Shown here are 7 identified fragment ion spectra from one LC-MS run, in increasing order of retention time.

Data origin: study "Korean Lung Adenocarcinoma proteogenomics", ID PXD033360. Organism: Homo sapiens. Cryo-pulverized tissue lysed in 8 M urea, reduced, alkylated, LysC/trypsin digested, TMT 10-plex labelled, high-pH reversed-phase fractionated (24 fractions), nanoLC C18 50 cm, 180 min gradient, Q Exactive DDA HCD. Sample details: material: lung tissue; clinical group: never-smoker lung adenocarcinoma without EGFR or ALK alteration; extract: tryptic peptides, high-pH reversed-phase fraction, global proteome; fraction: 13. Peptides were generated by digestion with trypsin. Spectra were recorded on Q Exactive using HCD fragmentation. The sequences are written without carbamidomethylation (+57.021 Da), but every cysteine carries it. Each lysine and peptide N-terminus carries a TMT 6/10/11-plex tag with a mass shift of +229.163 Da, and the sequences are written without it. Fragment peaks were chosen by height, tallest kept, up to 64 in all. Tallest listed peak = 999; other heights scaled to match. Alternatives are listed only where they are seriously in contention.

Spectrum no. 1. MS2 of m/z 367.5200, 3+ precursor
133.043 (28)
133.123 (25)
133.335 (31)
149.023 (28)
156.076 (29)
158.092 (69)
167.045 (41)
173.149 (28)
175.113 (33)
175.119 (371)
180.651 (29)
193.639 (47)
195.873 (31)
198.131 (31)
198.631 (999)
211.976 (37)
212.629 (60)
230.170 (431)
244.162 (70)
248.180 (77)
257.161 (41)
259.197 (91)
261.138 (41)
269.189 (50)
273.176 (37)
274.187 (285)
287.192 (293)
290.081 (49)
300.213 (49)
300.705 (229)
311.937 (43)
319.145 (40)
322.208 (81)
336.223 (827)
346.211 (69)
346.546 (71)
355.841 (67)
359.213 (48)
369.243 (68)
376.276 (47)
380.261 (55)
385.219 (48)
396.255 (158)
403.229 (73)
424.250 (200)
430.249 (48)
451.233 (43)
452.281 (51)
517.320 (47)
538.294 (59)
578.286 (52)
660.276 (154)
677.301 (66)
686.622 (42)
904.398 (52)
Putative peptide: GHNCEVR
Certainty: 99%
Mods: only the fixed ones; Molecular formula: C41[13C]4H74N15[15N]O14S; Intensity explained: 40%; Bond coverage: 6 of 6
Marked peaks: {"175.12": "y1", "274.19": "y2", "403.23": "y3", "677.30": "y5", "287.19": "b1", "424.25": "b2", "212.63": "b2(2+)", "538.29": "b3", "158.09": "y1-17", "257.16": "y2-17", "385.22": "y3-18", "660.28": "y5-17", "261.14": "b3-17(2+)", "259.20": "a1", "396.26": "a2", "133.04": "immonium C(cam)", "230.17": "cleaved tag"}

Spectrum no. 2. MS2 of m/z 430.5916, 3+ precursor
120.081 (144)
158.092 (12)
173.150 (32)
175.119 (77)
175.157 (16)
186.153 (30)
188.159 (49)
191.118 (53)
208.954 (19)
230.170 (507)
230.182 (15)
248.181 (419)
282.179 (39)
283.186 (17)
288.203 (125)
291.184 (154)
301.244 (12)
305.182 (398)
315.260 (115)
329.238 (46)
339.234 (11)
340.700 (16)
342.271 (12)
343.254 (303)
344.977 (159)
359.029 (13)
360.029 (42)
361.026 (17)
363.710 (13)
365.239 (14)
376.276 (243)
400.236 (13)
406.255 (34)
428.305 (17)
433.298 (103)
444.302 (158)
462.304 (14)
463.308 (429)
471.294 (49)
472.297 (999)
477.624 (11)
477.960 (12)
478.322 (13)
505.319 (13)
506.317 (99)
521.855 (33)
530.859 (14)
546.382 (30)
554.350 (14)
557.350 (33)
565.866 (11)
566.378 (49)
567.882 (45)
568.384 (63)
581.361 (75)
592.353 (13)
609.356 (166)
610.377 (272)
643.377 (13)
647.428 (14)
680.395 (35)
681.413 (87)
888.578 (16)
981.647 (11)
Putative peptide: LEHAFSK
Certainty: 99%
Mods: only the fixed ones; Molecular formula: C54[13C]8H98N12[15N]2O15; Intensity explained: 65%; Bond coverage: 6 of 6
Marked peaks: {"376.28": "y1", "463.31": "y2", "610.38": "y3", "681.41": "y4", "343.25": "b1", "472.30": "b2", "609.36": "b3", "305.18": "b3(2+)", "680.40": "b4", "340.70": "b4(2+)", "315.26": "a1", "444.30": "a2", "581.36": "a3", "120.08": "immonium F", "230.17": "cleaved tag"}

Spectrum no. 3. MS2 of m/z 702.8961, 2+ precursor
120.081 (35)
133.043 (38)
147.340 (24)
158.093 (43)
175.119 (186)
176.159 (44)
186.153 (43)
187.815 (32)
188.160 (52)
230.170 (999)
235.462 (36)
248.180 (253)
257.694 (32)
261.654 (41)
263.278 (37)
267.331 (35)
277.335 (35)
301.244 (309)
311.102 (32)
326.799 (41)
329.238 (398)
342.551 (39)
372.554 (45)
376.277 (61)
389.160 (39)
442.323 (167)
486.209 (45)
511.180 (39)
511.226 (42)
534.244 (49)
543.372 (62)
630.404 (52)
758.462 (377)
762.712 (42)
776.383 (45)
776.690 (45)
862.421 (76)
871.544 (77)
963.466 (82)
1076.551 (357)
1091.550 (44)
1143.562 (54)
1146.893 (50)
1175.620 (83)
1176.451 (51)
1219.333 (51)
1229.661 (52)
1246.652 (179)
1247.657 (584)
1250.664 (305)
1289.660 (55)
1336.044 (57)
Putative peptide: VLTSQLQACR
Certainty: 99%
Mods: only the fixed ones; Molecular formula: C56[13C]4H106N17[15N]O18S; Intensity explained: 55%; Bond coverage: 7 of 9
Marked peaks: {"175.12": "y1", "534.24": "y4", "862.42": "y7", "963.47": "y8", "1076.55": "y9", "329.24": "b1", "442.32": "b2", "543.37": "b3", "630.40": "b4", "758.46": "b5", "871.54": "b6", "158.09": "y1-17", "389.16": "y3-17", "301.24": "a1", "133.04": "immonium C(cam)", "230.17": "cleaved tag"}

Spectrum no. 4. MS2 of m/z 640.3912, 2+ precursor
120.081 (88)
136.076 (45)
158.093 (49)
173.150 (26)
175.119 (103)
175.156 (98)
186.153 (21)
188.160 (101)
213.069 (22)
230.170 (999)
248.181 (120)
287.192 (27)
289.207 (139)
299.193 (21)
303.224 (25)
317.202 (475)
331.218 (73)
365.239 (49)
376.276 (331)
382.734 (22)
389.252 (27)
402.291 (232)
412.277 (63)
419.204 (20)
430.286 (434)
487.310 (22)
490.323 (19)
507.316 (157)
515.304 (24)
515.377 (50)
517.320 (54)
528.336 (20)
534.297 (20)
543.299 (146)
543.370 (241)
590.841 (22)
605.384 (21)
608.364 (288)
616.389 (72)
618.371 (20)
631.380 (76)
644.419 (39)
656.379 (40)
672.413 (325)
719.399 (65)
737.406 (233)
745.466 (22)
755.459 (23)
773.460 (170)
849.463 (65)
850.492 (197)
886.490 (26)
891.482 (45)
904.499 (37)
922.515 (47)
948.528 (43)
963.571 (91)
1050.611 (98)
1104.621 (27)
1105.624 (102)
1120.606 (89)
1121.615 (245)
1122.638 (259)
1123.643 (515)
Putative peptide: SIIETMK
Certainty: 99%
Mods: only the fixed ones; Molecular formula: C51[13C]8H104N10[15N]2O16S; Intensity explained: 61%; Bond coverage: 6 of 6
Marked peaks: {"376.28": "y1", "507.32": "y2", "608.36": "y3", "737.41": "y4", "850.49": "y5", "963.57": "y6", "317.20": "b1", "430.29": "b2", "543.37": "b3", "672.41": "b4", "773.46": "b5", "904.50": "b6", "719.40": "y4-18", "412.28": "b2-18", "886.49": "b6-18", "289.21": "a1", "402.29": "a2", "515.38": "a3", "644.42": "a4", "745.47": "a5", "631.38": "parent-18(2+)", "230.17": "cleaved tag"}
Probable co-eluting peptide: TVSVLNGGFR (2+, m/z 639.87): y1 175.12, b3 517.32, b4 616.39, y8 849.46, y9 948.53, b9 1104.62

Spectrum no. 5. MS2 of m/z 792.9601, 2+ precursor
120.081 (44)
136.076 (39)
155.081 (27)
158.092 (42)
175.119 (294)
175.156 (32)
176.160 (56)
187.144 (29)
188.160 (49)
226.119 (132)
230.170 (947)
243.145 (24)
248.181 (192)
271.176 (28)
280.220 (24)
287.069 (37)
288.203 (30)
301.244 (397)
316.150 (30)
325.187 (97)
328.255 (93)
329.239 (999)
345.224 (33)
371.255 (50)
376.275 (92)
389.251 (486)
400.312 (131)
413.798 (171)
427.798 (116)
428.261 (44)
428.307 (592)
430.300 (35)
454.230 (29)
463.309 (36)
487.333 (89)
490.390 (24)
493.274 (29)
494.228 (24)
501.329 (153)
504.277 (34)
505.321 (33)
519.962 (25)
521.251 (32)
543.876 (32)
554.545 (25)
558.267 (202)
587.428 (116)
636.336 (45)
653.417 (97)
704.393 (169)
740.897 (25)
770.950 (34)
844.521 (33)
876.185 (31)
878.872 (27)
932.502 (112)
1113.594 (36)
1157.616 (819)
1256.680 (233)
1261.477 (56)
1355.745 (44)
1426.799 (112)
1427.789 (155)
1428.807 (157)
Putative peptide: VVPQVETVDTLR
Certainty: 99%
Mods: only the fixed ones; Molecular formula: C67[13C]4H122N17[15N]O22; Intensity explained: 67%; Bond coverage: 8 of 11
Marked peaks: {"175.12": "y1", "288.20": "y2", "389.25": "y3", "504.28": "y4", "704.39": "y6", "932.50": "y8", "1157.62": "y10", "1256.68": "y11", "329.24": "b1", "428.31": "b2", "653.42": "b4", "158.09": "y1-17", "271.18": "y2-17", "301.24": "a1", "400.31": "a2", "226.12": "PQ internal", "316.15": "TVD internal", "325.19": "VPQ internal", "454.23": "PQVE internal", "230.17": "cleaved tag"}

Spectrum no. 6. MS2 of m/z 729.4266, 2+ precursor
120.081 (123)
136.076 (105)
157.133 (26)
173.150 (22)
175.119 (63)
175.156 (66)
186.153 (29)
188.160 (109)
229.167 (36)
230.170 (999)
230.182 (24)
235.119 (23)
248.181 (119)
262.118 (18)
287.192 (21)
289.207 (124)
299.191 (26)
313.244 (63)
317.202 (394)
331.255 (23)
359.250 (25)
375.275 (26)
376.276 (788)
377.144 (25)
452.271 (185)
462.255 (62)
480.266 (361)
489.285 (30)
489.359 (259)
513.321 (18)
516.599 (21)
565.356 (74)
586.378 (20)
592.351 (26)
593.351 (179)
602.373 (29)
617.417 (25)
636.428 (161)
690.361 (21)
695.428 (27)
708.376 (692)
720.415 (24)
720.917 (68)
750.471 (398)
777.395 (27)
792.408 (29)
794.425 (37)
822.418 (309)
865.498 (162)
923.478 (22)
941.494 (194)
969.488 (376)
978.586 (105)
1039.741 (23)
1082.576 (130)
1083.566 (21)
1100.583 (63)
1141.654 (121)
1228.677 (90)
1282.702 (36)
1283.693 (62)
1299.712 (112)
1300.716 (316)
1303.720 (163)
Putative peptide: SYLDNFIK
Certainty: 99%
Mods: only the fixed ones; Molecular formula: C63[13C]8H110N12[15N]2O18; Intensity explained: 78%; Bond coverage: 7 of 7
Marked peaks: {"376.28": "y1", "489.36": "y2", "636.43": "y3", "750.47": "y4", "865.50": "y5", "978.59": "y6", "1141.65": "y7", "317.20": "b1", "480.27": "b2", "593.35": "b3", "708.38": "b4", "822.42": "b5", "969.49": "b6", "1082.58": "b7", "359.25": "y1-17", "462.26": "b2-18", "690.36": "b4-18", "289.21": "a1", "452.27": "a2", "565.36": "a3", "794.43": "a5", "941.49": "a6", "720.42": "parent-18(2+)", "720.92": "parent-17(2+)", "262.12": "NF internal", "377.14": "DNF internal", "120.08": "immonium F", "136.08": "immonium Y", "230.17": "cleaved tag"}

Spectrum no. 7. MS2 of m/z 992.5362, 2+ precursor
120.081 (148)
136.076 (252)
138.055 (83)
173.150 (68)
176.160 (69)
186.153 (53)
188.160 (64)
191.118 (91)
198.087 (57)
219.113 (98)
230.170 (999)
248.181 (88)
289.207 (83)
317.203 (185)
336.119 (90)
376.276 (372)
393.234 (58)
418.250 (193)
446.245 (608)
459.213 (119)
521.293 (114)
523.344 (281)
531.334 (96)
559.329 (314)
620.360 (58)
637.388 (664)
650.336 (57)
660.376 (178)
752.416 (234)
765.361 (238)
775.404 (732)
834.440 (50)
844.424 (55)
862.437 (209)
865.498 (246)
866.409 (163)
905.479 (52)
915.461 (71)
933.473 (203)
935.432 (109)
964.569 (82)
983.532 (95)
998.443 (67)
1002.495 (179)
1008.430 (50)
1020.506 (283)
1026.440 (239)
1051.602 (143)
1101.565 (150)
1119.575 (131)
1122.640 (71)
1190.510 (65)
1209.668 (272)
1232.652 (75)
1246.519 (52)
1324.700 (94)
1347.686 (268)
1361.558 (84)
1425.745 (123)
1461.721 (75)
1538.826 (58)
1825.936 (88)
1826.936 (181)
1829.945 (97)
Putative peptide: SELTDSASVLDNFK
Certainty: 99%
Mods: only the fixed ones; Molecular formula: C81[13C]8H144N18[15N]2O30; Intensity explained: 74%; Bond coverage: 13 of 13
Marked peaks: {"376.28": "y1", "523.34": "y2", "637.39": "y3", "752.42": "y4", "865.50": "y5", "964.57": "y6", "1051.60": "y7", "1122.64": "y8", "1209.67": "y9", "1324.70": "y10", "1425.75": "y11", "1538.83": "y12", "834.44": "y13(2+)", "317.20": "b1", "446.25": "b2", "559.33": "b3", "660.38": "b4", "775.40": "b5", "862.44": "b6", "933.47": "b7", "1020.51": "b8", "1119.58": "b9", "1232.65": "b10", "1347.69": "b11", "1461.72": "b12", "620.36": "y3-17", "844.42": "b6-18", "915.46": "b7-18", "1002.50": "b8-18", "1101.57": "b9-18", "289.21": "a1", "418.25": "a2", "531.33": "a3", "905.48": "a7", "983.53": "parent-18(2+)", "120.08": "immonium F", "230.17": "cleaved tag"}